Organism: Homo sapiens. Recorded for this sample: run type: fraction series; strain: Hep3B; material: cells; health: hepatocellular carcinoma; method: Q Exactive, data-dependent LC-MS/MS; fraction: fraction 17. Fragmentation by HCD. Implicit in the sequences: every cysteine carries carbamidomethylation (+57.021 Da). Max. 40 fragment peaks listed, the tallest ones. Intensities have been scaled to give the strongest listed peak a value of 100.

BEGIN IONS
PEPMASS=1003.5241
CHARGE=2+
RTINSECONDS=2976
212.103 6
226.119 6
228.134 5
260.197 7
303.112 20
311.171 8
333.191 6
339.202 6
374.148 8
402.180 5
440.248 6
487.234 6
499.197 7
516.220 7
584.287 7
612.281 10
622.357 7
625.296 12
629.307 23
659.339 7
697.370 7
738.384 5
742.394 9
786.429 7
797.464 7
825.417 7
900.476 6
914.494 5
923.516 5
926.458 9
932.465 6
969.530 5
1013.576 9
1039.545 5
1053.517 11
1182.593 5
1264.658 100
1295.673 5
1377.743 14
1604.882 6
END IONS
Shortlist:
1) AACVNLIPQITSIYEWK	0.99
Modifications: only the fixed ones; Monoisotopic mass: 2005.0343 Da; Cleavages seen: 11 of 16; Taxon: Homo sapiens; Measured neutral mass: 2005.034 Da; Order not fixed by the main ion series: A1-C3, P8-Q9, Y14-E15, W16-K17
Annotated peaks: [(333.191, "y2"), (625.296, "y4"), (738.384, "y5"), (825.417, "y6"), (926.458, "y7"), (1039.545, "y8"), (1264.658, "y10"), (1377.743, "y11"), (1604.882, "y13"), (303.112, "b3"), (402.180, "b4"), (516.220, "b5"), (629.307, "b6"), (742.394, "b7"), (499.197, "b5-17"), (612.281, "b6-17"), (226.119, "internal PQ"), (228.134, "internal NL"), (339.202, "internal IPQ"), (374.148, "internal CVN"), (440.248, "internal PQIT"), (487.234, "internal CVNL")]